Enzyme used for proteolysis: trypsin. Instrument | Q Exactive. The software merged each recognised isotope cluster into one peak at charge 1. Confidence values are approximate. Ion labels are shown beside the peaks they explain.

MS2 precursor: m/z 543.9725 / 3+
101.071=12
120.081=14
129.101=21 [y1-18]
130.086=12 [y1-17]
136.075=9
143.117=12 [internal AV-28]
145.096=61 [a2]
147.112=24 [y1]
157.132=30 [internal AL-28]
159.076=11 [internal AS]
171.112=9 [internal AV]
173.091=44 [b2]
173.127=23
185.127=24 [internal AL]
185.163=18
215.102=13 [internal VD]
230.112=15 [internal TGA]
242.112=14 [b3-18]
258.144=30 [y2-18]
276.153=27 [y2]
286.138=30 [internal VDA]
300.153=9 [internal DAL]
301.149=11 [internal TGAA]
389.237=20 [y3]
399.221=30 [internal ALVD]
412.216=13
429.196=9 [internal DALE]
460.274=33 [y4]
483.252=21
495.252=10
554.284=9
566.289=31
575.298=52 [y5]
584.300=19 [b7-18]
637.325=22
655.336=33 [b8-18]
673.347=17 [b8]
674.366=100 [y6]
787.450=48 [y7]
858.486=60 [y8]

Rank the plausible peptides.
{"TASITGAAVALVDALEK": 0.99}

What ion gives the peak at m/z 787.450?
m/z: 787.450 | Ion: y7 | Description: the last 7 residues (LVDALEK), charge 1+

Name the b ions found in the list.
b2 and b8.

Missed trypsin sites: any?
It has none.

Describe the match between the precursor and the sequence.
The calculated m/z is 543.9734, so the error is -1.7 ppm.